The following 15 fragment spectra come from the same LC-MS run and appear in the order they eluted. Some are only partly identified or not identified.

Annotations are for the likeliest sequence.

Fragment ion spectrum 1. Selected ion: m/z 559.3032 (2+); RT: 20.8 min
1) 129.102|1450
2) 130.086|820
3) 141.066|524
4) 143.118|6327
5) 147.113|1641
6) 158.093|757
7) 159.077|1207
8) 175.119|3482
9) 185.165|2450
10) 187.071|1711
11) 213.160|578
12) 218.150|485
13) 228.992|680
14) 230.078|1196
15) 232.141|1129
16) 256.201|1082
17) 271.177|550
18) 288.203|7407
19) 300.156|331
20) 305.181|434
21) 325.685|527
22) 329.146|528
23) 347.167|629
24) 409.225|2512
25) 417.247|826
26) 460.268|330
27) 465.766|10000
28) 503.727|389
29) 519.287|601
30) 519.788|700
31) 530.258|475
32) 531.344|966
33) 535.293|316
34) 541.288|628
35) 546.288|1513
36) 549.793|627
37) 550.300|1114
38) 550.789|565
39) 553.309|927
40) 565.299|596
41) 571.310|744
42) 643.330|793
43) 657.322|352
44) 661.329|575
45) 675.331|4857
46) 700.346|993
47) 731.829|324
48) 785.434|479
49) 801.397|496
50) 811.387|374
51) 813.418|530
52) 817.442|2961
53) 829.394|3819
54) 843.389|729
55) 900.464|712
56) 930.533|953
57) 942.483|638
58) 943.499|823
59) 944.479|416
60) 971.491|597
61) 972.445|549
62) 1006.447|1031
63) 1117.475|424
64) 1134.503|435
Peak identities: 147.113 y1 +K, 218.150 y2 +A, 305.181 y3 +S, 565.299 y5 +PY, 187.071 b2 +EG, 553.309 b5 +RPL, 325.685 b6 2+ +P, 813.418 b7 +Y, 900.464 b8 +S, 971.491 b9 +A, 129.102 y1-H2O, 130.086 y1-NH3, 535.293 b5-H2O, 159.077 a2, 785.434 a7, 943.499 a9, 550.300 p-H2O 2+, 550.789 p-NH3 2+
Assignment: EGRPLPYSAK (0.90)
Formula: C50H80N14O15
Monoisotopic mass: 1116.5928 Da
Bonds covered: 6 of 9
Order not shown by the fragments: E1-G2, R3-L5

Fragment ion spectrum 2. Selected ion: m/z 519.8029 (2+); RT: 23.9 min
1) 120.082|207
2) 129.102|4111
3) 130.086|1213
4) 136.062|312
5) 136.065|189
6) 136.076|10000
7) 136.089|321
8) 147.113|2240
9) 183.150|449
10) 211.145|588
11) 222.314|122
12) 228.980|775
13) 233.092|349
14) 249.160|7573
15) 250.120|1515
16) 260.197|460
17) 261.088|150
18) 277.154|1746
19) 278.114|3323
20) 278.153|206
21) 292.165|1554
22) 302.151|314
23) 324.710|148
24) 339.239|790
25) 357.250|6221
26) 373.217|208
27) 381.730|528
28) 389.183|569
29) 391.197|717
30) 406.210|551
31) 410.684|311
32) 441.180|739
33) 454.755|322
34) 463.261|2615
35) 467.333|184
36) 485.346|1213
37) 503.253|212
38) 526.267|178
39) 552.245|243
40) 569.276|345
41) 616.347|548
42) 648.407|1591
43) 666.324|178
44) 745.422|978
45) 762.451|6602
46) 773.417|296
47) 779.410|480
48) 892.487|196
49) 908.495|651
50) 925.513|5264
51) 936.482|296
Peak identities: 147.113 y1 +K, 260.197 y2 +L, 357.250 y3 +P, 485.346 y4 +K, 648.407 y5 +Y, 324.710 y5 2+, 762.451 y6 +N, 381.730 y6 2+, 925.513 y7 +Y, 463.261 y7 2+, 277.154 b2 +IY, 391.197 b3 +N, 779.410 b6 +YKP, 892.487 b7 +L, 129.102 y1-H2O, 130.086 y1-NH3, 339.239 y3-H2O, 467.333 y4-H2O, 745.422 y6-NH3, 373.217 y6-NH3 2+, 908.495 y7-NH3, 249.160 a2, 183.150 PL-CO internal, 211.145 PL internal, 250.120 YN-CO internal, 278.114 YN internal, 292.165 YK internal, 406.210 NYK internal, 441.180 YNY internal, 569.276 YNYK internal, 136.076 imm(Y)
Assignment: IYNYKPLK (0.99)
Formula: C51H79N11O12
Monoisotopic mass: 1037.5910 Da
Bonds covered: 7 of 7
Order not shown by the fragments: none

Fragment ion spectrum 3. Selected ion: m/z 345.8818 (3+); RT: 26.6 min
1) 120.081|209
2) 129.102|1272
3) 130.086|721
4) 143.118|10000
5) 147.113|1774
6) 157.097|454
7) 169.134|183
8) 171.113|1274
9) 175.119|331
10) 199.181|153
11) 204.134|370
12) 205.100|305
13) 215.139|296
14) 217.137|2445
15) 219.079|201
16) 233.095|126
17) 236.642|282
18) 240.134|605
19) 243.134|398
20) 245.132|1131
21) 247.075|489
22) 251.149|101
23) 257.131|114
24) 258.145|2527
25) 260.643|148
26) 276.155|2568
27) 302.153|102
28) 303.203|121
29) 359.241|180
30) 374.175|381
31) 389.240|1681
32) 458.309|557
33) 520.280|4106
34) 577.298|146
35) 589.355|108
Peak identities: 147.113 y1 +K, 204.134 y2 +G, 303.203 y3 +V, 129.102 y1-H2O, 130.086 y1-NH3, 199.181 a2
Assignment: ILHAGLGAVGK (0.90)
Formula: C47H82N14O12
Monoisotopic mass: 1034.6237 Da
Bonds covered: 3 of 10
Order not shown by the fragments: I1-A8

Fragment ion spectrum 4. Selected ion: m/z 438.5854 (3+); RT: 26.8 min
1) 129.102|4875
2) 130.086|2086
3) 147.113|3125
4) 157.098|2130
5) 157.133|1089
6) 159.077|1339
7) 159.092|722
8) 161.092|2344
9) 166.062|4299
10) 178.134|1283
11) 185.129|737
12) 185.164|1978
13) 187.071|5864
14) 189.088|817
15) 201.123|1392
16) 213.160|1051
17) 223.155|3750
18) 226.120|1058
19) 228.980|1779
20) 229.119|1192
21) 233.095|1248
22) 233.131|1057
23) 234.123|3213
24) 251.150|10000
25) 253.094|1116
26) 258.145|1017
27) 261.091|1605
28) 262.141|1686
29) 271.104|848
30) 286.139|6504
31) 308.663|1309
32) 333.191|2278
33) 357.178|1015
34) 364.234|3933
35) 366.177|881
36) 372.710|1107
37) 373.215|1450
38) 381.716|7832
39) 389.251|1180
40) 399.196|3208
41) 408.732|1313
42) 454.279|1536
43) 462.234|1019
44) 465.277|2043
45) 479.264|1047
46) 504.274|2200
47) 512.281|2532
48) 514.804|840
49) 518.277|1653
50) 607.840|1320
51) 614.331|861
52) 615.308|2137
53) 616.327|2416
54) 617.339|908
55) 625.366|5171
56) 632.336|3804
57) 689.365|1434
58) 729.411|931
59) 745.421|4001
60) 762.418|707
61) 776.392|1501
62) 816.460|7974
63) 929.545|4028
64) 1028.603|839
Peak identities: 147.113 y1 +K, 389.251 y3 +NK, 504.274 y4 +D, 632.336 y5 +Q, 745.421 y6 +I, 373.215 y6 2+, 816.460 y7 +A, 408.732 y7 2+, 929.545 y8 +L, 465.277 y8 2+, 1028.603 y9 +V, 514.804 y9 2+, 607.840 y11 2+ +GE, 157.098 b2 +VG, 286.139 b3 +E, 130.086 y1-NH3, 614.331 y5-H2O, 615.308 y5-NH3, 129.102 a2, 258.145 a3, 357.178 IQD internal
Assignment: VGEVLAIQDNKK (0.99)
Formula: C57H100N16O19
Monoisotopic mass: 1312.7351 Da
Bonds covered: 10 of 11
Order not shown by the fragments: N10-K11

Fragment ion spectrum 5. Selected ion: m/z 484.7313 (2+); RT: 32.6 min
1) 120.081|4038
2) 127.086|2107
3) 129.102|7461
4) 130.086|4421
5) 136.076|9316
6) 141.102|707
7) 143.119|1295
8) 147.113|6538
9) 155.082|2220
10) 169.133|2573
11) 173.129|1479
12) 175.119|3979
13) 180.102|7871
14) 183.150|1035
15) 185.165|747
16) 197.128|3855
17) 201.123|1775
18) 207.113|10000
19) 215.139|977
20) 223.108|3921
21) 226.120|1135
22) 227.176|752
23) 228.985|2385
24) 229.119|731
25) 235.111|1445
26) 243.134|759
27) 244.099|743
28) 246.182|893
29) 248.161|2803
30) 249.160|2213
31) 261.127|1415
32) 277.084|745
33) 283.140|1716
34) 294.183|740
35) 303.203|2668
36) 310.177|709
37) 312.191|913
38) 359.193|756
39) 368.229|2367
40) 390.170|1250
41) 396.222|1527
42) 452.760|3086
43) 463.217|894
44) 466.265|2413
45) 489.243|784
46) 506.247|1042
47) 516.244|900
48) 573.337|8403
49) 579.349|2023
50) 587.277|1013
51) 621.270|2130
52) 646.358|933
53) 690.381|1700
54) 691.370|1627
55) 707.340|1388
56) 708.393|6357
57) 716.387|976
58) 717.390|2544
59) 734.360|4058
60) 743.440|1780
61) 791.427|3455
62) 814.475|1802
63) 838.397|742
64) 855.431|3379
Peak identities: 147.113 y1 +K, 248.161 y2 +T, 506.247 y4 +EE, 621.270 y5 +D, 734.360 y6 +L, 235.111 b2 +SF, 463.217 b4 +LD, 129.102 y1-H2O, 130.086 y1-NH3, 359.193 y3-H2O, 207.113 a2, 120.081 imm(F)
Assignment: SFLDEETK (0.99)
Formula: C42H65N9O17
Monoisotopic mass: 967.4498 Da
Bonds covered: 5 of 7
Order not shown by the fragments: S1-F2

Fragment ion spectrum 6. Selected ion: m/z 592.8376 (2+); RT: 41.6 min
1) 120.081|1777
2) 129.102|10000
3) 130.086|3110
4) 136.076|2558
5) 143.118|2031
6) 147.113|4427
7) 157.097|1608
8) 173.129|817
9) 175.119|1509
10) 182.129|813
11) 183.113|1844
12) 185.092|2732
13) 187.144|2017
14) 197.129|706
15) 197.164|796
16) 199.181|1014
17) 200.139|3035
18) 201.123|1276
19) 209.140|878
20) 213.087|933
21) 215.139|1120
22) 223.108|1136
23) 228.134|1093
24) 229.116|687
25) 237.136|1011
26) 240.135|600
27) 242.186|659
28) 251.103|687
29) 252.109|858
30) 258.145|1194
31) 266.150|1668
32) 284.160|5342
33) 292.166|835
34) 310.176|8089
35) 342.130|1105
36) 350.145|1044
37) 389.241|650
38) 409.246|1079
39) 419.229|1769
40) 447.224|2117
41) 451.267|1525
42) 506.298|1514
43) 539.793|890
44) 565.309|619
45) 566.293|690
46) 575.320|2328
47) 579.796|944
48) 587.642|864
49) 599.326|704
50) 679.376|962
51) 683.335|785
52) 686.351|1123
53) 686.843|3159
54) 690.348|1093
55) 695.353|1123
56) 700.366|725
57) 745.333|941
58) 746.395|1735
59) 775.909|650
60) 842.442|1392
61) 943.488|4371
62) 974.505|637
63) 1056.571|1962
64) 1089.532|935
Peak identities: 175.119 y1 +R, 451.267 y3 +LY, 566.293 y4 +D, 679.376 y5 +L, 842.442 y6 +Y, 943.488 y7 +T, 1056.571 y8 +L, 242.186 b2 +KL, 506.298 b4 +TY, 136.076 imm(Y)
Assignment: KLTYLDLYR (0.99)
Formula: C56H89N13O15
Monoisotopic mass: 1183.6601 Da
Bonds covered: 7 of 8
Order not shown by the fragments: L7-Y8

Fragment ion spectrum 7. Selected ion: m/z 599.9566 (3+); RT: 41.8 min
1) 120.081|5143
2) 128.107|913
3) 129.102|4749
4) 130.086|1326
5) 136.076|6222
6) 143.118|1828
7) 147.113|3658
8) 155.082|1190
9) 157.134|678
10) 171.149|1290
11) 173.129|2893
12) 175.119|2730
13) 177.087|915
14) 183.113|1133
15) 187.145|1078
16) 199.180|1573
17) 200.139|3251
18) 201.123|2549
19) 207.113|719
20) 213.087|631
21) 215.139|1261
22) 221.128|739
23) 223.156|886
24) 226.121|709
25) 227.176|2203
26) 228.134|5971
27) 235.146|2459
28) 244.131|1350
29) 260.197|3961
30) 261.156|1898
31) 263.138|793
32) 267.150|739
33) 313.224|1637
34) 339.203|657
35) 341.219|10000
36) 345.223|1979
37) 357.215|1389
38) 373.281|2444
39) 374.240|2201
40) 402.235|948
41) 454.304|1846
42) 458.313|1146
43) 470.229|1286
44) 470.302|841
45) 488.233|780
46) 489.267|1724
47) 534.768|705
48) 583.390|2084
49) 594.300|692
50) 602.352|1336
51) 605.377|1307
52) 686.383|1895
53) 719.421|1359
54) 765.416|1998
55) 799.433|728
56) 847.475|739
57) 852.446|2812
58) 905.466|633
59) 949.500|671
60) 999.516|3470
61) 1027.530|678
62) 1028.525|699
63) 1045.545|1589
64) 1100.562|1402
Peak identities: 147.113 y1 +K, 223.156 y4 2+ +GLK, 263.138 b2 +VY, 129.102 y1-H2O, 130.086 y1-NH3, 235.146 a2, 120.081 imm(F), 136.076 imm(Y)
Assignment: VYAC[Carbamidomethyl]STTM[Oxidation]EFFGLKK (0.60)

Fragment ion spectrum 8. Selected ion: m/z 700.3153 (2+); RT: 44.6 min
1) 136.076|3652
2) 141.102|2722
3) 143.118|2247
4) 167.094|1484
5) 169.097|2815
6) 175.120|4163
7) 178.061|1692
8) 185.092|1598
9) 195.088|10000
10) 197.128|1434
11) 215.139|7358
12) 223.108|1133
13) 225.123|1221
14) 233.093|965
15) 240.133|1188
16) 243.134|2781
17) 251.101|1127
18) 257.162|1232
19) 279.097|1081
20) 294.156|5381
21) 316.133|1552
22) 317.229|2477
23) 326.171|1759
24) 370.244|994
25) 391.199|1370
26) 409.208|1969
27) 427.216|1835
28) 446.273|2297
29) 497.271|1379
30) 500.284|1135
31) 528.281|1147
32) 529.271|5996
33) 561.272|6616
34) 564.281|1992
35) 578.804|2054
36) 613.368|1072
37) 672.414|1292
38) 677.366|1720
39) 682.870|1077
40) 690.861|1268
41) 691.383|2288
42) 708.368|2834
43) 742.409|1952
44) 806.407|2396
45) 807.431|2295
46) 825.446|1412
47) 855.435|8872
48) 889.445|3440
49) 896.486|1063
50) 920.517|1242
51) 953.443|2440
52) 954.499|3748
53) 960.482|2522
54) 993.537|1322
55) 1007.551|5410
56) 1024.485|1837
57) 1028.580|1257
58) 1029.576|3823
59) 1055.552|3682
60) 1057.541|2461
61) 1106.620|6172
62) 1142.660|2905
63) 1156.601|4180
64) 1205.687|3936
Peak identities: 175.120 y1 +R, 564.281 y4 +ELM[Oxidation], 677.366 y5 +I, 806.407 y6 +E, 953.443 y7 +M[Oxidation], 1024.485 y8 +A, 561.272 y9 2+ +P, 279.097 b2 +YD, 500.284 y4-CH4SO, 613.368 y5-CH4SO, 742.409 y6-CH4SO, 889.445 y7-CH4SO, 960.482 y8-CH4SO, 1057.541 y9-CH4SO, 529.271 y9-CH4SO 2+, 251.101 a2, 136.076 imm(Y)
Assignment: YDPAM[Oxidation]EIELM[Oxidation]R (0.99)
Formula: C59H94N14O21S2
Monoisotopic mass: 1398.6159 Da
Bonds covered: 7 of 10
Order not shown by the fragments: Y1-D2, E8-M10
Probable second peptide in the scan: GHVVSIAVLEGYR, charge 2, m/z 700.39; its peaks: 195.088 b2, 294.156 b3, 807.431 y7, 920.517 y8, 1007.551 y9, 1106.620 y10, 1205.687 y11

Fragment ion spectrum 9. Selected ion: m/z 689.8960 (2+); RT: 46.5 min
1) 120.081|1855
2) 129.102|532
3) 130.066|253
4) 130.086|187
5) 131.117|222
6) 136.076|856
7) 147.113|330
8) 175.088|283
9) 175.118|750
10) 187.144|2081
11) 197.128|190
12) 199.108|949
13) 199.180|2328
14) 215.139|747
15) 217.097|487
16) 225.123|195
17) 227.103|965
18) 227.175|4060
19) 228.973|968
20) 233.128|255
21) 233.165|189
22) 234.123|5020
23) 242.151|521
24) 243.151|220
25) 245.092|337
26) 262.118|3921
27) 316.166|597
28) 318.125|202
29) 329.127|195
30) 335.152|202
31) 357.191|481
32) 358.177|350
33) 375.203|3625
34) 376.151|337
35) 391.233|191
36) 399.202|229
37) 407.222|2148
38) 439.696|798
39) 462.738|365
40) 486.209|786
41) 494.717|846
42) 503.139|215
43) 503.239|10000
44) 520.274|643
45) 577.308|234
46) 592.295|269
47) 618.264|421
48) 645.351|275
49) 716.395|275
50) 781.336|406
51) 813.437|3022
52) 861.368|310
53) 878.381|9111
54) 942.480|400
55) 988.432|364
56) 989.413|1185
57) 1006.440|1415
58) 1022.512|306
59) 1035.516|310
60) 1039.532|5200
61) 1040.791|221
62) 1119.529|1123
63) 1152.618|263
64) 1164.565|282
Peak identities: 175.118 y1 +R, 645.351 y5, 813.437 y7 +PA, 407.222 y7 2+, 942.480 y8 +E, 1039.532 y9 +P, 520.274 y9 2+, 1152.618 y10 +I, 227.175 b2 +IL, 462.738 y8-H2O 2+, 1022.512 y9-NH3, 199.180 a2, 120.081 imm(F)
Assignment: ILIPEPASHFVR (0.99)
Formula: C65H103N17O16
Monoisotopic mass: 1377.7769 Da
Bonds covered: 6 of 11
Order not shown by the fragments: P6-A7, S8-V11

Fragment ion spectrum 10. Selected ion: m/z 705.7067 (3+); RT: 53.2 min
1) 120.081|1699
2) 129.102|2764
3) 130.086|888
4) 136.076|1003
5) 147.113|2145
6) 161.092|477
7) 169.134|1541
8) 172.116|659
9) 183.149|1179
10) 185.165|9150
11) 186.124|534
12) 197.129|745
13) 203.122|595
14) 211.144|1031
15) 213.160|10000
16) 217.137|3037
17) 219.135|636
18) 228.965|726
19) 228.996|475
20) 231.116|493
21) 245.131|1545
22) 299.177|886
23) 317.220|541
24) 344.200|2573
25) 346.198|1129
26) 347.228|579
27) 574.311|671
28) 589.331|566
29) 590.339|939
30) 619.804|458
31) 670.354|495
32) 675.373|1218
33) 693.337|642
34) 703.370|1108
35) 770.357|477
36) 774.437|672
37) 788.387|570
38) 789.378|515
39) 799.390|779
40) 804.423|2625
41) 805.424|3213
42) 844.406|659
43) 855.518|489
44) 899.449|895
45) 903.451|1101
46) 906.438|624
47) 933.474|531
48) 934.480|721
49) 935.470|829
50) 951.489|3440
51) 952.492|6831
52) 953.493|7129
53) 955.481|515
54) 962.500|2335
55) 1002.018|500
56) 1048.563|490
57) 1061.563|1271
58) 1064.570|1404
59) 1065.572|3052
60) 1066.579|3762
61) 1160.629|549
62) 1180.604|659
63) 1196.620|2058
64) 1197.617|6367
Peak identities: 147.113 y1 +K, 317.220 y3 +AV, 574.311 y6 +AAD, 675.373 y7 +T, 774.437 y8 +V, 962.500 y10 +GM, 1061.563 y11 +V, 1160.629 y12 +V, 903.451 y18 2+, 211.144 b2 +LP, 770.357 b7, 955.481 b9 +GK, 935.470 b19 2+, 129.102 y1-H2O, 130.086 y1-NH3, 844.406 y17-NH3 2+, 183.149 a2
Assignment: LPVTDEDGKVVGMVTAADAVK (0.90)
Formula: C91H155N23O32S
Monoisotopic mass: 2114.0929 Da
Bonds covered: 12 of 20
Order not shown by the fragments: L1-P2, T4-D7, G8-K9, G12-M13, A16-D18
Probable second peptide in the scan: LVMLFTNNQSIK, charge 2, m/z 704.39; its peaks: 213.160 b2, 344.200 b3, 347.228 y3, 589.331 y5, 703.370 y6, 804.423 y7, 951.489 y8, 1064.570 y9

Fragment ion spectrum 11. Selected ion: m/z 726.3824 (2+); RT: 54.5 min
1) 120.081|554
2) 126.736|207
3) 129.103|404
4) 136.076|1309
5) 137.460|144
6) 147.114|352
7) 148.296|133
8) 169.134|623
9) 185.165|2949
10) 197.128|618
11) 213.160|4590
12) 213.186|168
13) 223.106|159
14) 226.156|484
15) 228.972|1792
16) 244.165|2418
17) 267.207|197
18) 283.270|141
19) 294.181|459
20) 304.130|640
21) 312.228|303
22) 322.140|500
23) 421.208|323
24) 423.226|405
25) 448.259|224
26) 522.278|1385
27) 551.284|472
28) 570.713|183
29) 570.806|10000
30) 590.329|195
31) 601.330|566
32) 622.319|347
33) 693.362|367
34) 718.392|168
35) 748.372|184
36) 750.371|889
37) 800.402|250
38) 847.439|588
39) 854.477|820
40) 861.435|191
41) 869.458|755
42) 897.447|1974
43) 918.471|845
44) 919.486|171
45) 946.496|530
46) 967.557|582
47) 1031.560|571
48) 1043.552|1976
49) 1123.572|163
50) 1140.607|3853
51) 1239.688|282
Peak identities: 601.330 y5, 748.372 y6 +M[Oxidation], 918.471 y8 +GI, 1031.560 y9 +L, 322.140 b3 +ASY, 421.208 b4 +V, 854.477 y8-CH4SO, 967.557 y9-CH4SO, 304.130 b3-H2O, 136.076 imm(Y)
Assignment: ASYVLGIM[Oxidation]PESLR (0.90)
Formula: C64H106N16O20S
Monoisotopic mass: 1450.7490 Da
Bonds covered: 5 of 12
Order not shown by the fragments: A1-Y3, G6-I7, P9-R13

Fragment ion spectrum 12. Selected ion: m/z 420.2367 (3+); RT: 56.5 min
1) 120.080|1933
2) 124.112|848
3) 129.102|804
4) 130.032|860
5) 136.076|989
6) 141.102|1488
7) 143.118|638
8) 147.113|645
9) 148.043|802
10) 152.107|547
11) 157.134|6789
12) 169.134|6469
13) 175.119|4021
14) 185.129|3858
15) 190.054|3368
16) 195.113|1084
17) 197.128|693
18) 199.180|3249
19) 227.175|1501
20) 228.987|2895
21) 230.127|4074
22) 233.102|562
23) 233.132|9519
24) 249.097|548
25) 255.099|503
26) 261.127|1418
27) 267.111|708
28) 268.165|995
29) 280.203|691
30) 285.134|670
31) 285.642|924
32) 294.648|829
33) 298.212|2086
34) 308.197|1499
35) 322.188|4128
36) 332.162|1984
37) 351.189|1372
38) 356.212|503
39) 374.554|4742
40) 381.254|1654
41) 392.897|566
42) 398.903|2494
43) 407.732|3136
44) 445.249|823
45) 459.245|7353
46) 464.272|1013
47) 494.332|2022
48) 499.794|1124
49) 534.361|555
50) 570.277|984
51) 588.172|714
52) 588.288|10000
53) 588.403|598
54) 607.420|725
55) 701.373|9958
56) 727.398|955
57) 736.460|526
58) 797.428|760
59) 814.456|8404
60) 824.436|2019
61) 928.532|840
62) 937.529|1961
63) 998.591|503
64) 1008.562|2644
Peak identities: 175.119 y1 +R, 322.188 y2 +F, 459.245 y3 +H, 230.127 y3 2+, 588.288 y4 +E, 294.648 y4 2+, 701.373 y5 +L, 351.189 y5 2+, 814.456 y6 +L, 407.732 y6 2+, 464.272 y7 2+ +I, 499.794 y8 2+ +A, 261.127 b2 +M[Oxidation]I, 332.162 b3 +A, 445.249 b4 +I, 937.529 b8, 570.277 y4-H2O, 285.642 y4-H2O 2+, 797.428 y6-NH3, 197.128 b2-CH4SO, 268.165 b3-CH4SO, 494.332 b5-CH4SO, 607.420 b6-CH4SO, 736.460 b7-CH4SO, 233.132 a2, 398.903 p-CH4SO 3+, 157.134 IA-CO internal, 185.129 IA internal, 199.180 IL-CO internal, 227.175 IL internal, 249.097 EH-H2O internal, 267.111 EH internal, 285.134 HF internal, 298.212 IAI internal, 120.080 imm(F)
Assignment: M[Oxidation]IAILLEHFR (0.99)
Formula: C58H95N15O14S
Monoisotopic mass: 1257.6904 Da
Bonds covered: 8 of 9
Order not shown by the fragments: M1-I2

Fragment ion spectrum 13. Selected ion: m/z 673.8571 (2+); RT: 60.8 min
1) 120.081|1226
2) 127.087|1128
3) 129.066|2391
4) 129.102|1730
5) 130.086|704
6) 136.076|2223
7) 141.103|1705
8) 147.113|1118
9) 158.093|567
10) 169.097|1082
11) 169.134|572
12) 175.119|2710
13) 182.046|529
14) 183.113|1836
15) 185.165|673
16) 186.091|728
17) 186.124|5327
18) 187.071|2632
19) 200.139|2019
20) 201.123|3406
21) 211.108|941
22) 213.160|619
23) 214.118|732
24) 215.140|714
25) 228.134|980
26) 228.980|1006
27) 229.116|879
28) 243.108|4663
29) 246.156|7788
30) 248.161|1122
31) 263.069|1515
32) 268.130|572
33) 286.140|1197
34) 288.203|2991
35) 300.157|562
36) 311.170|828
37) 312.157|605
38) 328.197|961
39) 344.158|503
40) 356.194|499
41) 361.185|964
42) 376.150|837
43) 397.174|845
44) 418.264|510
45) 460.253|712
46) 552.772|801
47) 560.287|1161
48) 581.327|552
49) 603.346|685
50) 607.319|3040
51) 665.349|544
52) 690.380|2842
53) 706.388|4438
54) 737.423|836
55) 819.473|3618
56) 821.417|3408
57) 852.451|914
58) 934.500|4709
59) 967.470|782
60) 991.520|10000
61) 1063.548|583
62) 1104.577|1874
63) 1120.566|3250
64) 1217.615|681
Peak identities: 175.119 y1 +R, 246.156 y2 +A, 361.185 y3 +D, 460.253 y4 +V, 607.319 y5 +F, 706.388 y6 +V, 819.473 y7 +I, 934.500 y8 +D, 991.520 y9 +G, 129.066 b2 +GA, 243.108 b3 +N, 356.194 b4 +L, 158.093 y1-NH3, 344.158 y3-NH3, 328.197 a4, 665.349 p-NH3 2+, 185.165 IV-CO internal, 187.071 DA internal, 200.139 NL-CO internal, 213.160 IV internal, 228.134 NL internal, 286.140 LGD internal, 120.081 imm(F)
Assignment: GANLGDIVFVDAR (0.99)
Formula: C59H95N17O19
Monoisotopic mass: 1345.6990 Da
Bonds covered: 11 of 12
Order not shown by the fragments: G1-A2

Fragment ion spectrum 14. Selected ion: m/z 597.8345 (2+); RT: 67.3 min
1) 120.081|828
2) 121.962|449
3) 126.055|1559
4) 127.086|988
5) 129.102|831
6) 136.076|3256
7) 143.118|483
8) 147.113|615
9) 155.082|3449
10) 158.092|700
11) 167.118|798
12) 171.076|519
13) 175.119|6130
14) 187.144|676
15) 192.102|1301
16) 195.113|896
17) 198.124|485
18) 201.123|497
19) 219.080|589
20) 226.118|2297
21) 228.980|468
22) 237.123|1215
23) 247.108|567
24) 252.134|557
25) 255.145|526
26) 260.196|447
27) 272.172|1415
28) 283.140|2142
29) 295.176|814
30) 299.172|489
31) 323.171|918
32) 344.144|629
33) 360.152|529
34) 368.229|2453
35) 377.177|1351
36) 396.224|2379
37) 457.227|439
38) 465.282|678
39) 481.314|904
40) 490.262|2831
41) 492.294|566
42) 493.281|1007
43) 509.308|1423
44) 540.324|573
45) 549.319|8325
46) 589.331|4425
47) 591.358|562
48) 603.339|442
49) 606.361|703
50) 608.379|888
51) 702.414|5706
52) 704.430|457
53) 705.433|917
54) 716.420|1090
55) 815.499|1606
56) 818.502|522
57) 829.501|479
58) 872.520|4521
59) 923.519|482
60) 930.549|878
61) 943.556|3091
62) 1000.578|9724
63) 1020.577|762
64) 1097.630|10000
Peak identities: 147.113 y1 +K, 260.196 y2 +L, 603.339 y5 +DDI, 716.420 y6 +I, 829.501 y7 +I, 930.549 y8 +T, 129.102 y1-H2O, 247.108 b2-H2O, 237.123 a2, 136.076 imm(Y)
Assignment: YTTIIDDILK (0.90)
Formula: C55H91N11O18
Monoisotopic mass: 1193.6544 Da
Bonds covered: 6 of 9
Order not shown by the fragments: Y1-T2, D6-I8

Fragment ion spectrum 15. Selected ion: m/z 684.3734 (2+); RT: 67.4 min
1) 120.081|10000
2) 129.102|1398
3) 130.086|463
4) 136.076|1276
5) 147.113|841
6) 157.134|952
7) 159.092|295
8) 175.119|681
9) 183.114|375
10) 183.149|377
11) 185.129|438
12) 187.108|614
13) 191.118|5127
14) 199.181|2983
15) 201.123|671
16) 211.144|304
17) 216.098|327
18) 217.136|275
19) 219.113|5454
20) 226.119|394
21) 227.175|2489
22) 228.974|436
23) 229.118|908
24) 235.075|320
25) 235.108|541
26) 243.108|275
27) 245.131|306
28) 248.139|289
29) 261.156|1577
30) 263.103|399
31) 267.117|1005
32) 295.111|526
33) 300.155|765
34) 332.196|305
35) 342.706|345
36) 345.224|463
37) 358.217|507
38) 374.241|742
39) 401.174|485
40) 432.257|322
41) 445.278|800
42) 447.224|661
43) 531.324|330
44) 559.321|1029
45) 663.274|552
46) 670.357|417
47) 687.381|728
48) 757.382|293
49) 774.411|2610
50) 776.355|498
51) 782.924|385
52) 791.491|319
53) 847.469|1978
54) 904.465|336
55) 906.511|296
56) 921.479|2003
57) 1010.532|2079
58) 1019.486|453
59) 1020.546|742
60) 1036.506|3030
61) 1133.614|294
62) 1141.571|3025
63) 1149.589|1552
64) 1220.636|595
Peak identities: 175.119 y1 +R, 345.224 y3 +IG, 342.706 y6 2+ +PLE, 847.469 y7 +Y, 1010.532 y8 +Y, 1141.571 y9 +M, 227.175 b2 +LI, 358.217 b3 +M, 199.181 a2, 300.155 EIG internal, 136.076 imm(Y)
Assignment: LIMYYPLEIGR (0.99)
Formula: C65H102N14O16S
Monoisotopic mass: 1366.7319 Da
Bonds covered: 6 of 10
Order not shown by the fragments: P6-E8, I9-G10

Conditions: Sample details: organism: Metallosphaera javensis; material: whole cells; treatment: none (host monoculture). For digestion, trypsin was used. Setup: Orbitrap Exploris 480, HCD.